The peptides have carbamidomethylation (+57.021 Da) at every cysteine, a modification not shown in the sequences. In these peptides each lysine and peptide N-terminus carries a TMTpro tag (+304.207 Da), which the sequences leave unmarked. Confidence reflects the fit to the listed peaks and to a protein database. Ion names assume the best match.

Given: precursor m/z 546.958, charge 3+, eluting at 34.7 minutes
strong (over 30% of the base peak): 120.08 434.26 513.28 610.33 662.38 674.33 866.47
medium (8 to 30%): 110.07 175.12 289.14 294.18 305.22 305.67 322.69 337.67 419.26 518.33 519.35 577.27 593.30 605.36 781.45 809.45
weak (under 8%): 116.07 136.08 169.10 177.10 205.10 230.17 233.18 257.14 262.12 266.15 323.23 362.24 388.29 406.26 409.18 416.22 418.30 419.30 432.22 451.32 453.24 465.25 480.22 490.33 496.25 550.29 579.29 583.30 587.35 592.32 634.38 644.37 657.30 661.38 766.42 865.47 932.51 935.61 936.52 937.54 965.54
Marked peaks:
175.12  y1 +R
409.18  y3 +SM(ox)
205.10  y3++
480.22  y4 +A
577.27  y5 +P
289.14  y5++
674.33  y6 +P
337.67  y6++
362.24  b1 +G
419.26  b2 +G
518.33  b3 +V
605.36  b4 +S
662.38  b5 +G
809.45  b6 +F
866.47  b7 +G
965.54  b8 +V
416.22  y4-CH4SO
513.28  y5-CH4SO
257.14  y5-CH4SO++
610.33  y6-CH4SO
657.30  y6-NH3
305.67  y6-CH4SO++
766.42  y8-CH4SO
587.35  b4-H2O
644.37  b5-H2O
490.33  a3
634.38  a5
781.45  a6
937.54  a8
169.10  internal PA
262.12  internal GFG
266.15  internal PPA
120.08  imm(F)
305.22  whole tag
Sequence: GGVSGFGVPPASM(ox)R
Match probability: 0.99
Modifications: oxidation on M13
Elemental formula: C65[13C]7H116N18[15N]2O21S
Bonds covered: 12 of 13
Protein: Derlin-1 (DERL1, Q9BUN8)
Taxon: Homo sapiens
Precursor neutral mass: 1637.852 Da
Stretches of unproven order: S12-M13

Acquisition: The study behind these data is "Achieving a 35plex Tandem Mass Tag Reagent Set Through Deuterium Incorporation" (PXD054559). The biological source of the sample is Homo sapiens. The sample: material: cells. Protein digestion was performed with trypsin. Tandem mass spectra were obtained by HCD.